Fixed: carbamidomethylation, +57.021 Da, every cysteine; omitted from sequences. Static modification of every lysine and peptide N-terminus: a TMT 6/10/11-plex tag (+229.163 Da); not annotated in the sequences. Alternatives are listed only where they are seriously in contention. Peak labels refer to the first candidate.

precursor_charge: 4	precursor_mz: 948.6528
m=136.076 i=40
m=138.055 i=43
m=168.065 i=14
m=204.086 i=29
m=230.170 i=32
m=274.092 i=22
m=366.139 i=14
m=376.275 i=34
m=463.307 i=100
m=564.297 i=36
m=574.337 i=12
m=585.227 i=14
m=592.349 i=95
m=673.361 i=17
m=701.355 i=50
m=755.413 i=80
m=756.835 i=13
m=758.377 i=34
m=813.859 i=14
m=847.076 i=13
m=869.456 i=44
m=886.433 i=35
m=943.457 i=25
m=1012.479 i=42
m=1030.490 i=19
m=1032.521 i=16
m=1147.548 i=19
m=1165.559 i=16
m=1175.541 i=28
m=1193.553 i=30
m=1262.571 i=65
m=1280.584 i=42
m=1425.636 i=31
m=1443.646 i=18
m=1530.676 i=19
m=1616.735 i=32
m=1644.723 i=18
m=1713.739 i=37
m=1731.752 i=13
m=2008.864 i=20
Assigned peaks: {"376.275": "y1 +K", "463.307": "y2 +S", "592.349": "y3 +E", "755.413": "y4 +Y", "869.456": "y5 +N", "1032.521": "y6 +Y", "1147.548": "y7 +D", "1616.735": "y14", "564.297": "b3 +GYN", "701.355": "b4 +H", "758.377": "b5 +G", "886.433": "b6 +Q", "943.457": "b7 +G", "1030.490": "b8 +S", "1193.553": "b9 +Y", "1280.584": "b10 +S", "1443.646": "b11 +Y", "1530.676": "b12 +S", "1644.723": "b13 +N", "1731.752": "b14 +S", "2008.864": "b16 +YN", "574.337": "y3-H2O", "1012.479": "b8-H2O", "1175.541": "b9-H2O", "1262.571": "b10-H2O", "1425.636": "b11-H2O", "756.835": "b12-H2O 2+", "813.859": "b13-H2O 2+", "1713.739": "b14-H2O", "673.361": "a4", "1165.559": "a9", "136.076": "imm(Y)", "230.170": "tag ion"}
Hits:
1. GYNHGQGSYSYSNSYNS(ph)PGGGGGSDYNYESK - highly likely, 90%
PTMs: phosphorylation on S17; Formula: C154[13C]8H226N41[15N]2O61P; Share of listed intensity explained: 88%; Bond coverage: 21 of 30; Species: Homo sapiens; Order not shown by the fragments: G1-N3, Y15-N16, P18-S24

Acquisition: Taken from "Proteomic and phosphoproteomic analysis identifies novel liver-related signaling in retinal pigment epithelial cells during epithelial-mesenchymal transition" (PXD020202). Biological source: Homo sapiens. The enzyme used for digestion was trypsin. The spectra were recorded on Q Exactive. Charge deconvolution was applied to those fragments whose charge was readable.